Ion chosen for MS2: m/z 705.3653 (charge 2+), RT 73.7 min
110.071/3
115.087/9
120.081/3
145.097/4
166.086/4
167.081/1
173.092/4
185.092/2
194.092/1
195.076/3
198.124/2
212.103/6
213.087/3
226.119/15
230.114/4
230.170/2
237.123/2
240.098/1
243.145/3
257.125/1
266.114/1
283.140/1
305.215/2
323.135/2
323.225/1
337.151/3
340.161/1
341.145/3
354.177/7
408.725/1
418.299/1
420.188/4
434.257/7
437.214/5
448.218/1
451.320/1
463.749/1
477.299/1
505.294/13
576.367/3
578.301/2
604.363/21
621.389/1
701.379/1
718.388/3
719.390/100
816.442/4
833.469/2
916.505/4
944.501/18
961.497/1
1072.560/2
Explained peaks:
120.081: imm(F)
145.097: TA-CO internal
166.086: y1
173.092: TA internal
185.092: DP-CO internal
198.124: PQ-CO internal
212.103: QT-H2O internal
213.087: DP internal
226.119: PQ internal
230.114: QT internal
237.123: y2
257.125: QQ internal
305.215: tag ion
341.145: DPQ internal
354.177: PQQ internal
434.257: b1
448.218: y4-H2O
477.299: a2
505.294: b2
576.367: a3
604.363: b3
701.379: b4-H2O
719.390: b4
816.442: b5
916.505: a6
944.501: b6
1072.560: b7
Suggested sequence: (tmtpro)-EAVDPQQTAF
Probability correct: 99%
Not ruled out: none found
Elemental formula: C56[13C]7H97N13[15N]2O21 | Theoretical neutral mass: 1408.7159 Da | Error: +0.1 ppm | Intensity explained: 81% | Backbone bonds with an ion: 9 of 9 | Protein: Phosphoacetylglucosamine mutase (Pgm3, A6I1U8) | Protein positions: 113-122 | Precursor neutral mass: 1408.716 Da | Cleavage: one end was not made by the enzyme | Stretches of unproven order: none

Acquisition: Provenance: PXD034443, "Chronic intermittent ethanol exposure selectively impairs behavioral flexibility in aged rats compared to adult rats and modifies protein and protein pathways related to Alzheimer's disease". The sample is from Rattus norvegicus. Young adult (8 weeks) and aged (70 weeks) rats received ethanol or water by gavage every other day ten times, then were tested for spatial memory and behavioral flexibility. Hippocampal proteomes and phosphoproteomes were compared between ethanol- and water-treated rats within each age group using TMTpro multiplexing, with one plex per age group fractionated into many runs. Digestion of the proteins employed trypsin. Measured on Q Exactive HF.